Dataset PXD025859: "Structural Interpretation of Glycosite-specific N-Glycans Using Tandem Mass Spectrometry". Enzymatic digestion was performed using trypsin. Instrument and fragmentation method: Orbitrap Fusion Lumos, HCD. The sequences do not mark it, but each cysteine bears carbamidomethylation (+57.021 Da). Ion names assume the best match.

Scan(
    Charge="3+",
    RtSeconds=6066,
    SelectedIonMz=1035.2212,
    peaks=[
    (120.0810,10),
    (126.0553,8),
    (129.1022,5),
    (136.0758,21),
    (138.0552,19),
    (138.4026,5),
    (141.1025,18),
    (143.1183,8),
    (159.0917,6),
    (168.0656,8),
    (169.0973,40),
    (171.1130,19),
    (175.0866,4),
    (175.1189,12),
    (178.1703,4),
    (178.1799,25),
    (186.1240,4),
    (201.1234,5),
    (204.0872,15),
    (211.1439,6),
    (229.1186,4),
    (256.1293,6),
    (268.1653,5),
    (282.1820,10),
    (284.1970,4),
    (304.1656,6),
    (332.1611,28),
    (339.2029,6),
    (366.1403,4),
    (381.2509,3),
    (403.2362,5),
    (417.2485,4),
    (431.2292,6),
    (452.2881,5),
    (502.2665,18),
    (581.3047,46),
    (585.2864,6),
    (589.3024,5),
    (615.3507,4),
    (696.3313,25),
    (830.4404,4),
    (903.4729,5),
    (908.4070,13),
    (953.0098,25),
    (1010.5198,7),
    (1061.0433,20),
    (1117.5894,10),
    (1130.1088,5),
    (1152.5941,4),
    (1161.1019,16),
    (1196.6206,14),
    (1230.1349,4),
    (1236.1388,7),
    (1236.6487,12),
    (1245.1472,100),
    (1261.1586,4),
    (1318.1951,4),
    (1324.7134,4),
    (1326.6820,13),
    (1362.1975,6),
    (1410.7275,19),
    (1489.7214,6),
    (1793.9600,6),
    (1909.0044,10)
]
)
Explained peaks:
y1 +R 175.1189
y5 581.3047
y6 +D 696.3313
y8 +PN[Deamidated] 908.4070
y10^2 +LR 589.3024
y16^2 903.4729
y17^2 +V 953.0098
y18^2 +D 1010.5198
y19^2 +T 1061.0433
y20^2 +L 1117.5894
y21^2 +S 1161.1019
y22^2 +A 1196.6206
y23^2 +P 1245.1472
y24^2 +Y 1326.6820
y25^2 +A 1362.1975
y26^2 +P 1410.7275
b2 +VA 171.1130
b3 +L 284.1970
b4 +P 381.2509
b5 +A 452.2881
b6 +Y 615.3507
y13-NH3 1489.7214
y21-NH3^2 1152.5941
y23-H2O^2 1236.1388
a2 143.1183
internal PA-CO 141.1025
internal PA 169.0973
internal SL 201.1234
internal LP 211.1439
internal PAS 256.1293
internal ALP 282.1820
internal PAY 332.1611
internal PASLTD 585.2864
Imm-Y 136.0758
y23-H2O^2 iso1 1236.6487
Proposed sequence: VALPAYPASLTDVSLVLSELRPN[Deamidated]DSGVYR
Confidence: confident, 98%
Calculated mass: 3102.6237 Da; Precursor mass error: +5.8 ppm; Matched intensity: 72%; Backbone bonds with an ion: 17 of 28; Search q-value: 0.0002; From protein: Brevican core protein (Bcan, Q61361); Residues: 107-135; Species: Mus musculus